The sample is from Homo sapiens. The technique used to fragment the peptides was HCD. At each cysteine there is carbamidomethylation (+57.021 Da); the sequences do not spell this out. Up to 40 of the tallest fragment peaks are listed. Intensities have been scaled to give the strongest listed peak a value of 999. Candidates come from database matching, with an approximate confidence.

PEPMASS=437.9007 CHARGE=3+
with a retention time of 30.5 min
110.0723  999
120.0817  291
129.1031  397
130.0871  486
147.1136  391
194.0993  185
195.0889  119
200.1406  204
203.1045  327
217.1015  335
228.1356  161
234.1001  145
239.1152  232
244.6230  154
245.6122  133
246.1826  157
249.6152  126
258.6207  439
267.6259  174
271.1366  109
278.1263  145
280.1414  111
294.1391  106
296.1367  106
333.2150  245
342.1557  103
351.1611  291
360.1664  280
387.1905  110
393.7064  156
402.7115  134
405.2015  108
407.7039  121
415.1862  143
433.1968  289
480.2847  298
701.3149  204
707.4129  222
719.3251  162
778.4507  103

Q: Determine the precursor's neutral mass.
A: Evaluating 3 × (m/z − 1.00728) gives 1310.680 Da.

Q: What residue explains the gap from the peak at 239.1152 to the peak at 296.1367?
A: The separation is 57.0215, consistent with glycine (G) at residue mass 57.0215.

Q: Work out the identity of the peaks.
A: 147.1136: y1, 246.1826: y2, 333.2150: y3, 480.2847: y4, 707.4129: y6, 778.4507: y7, 239.1152: b2, 296.1367: b3, 433.1968: b4, 217.1015: b4 2+, 267.6259: b5 2+, 719.3251: b7, 360.1664: b7 2+, 129.1031: y1-H2O, 130.0871: y1-NH3, 278.1263: b3-H2O, 415.1862: b4-H2O, 258.6207: b5-H2O 2+, 294.1391: b6-H2O 2+, 701.3149: b7-H2O, 351.1611: b7-H2O 2+, 407.7039: b8-H2O 2+, 405.2015: a4, 195.0889: GH internal, 200.1406: NI-CO internal, 228.1356: NI internal, 110.0723: imm H, 120.0817: imm F

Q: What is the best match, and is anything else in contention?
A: HTGHTANIFSVK [very strong, 99%]

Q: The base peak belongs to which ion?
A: m/z 110.0723 corresponds to imm H, i.e. the immonium ion of histidine.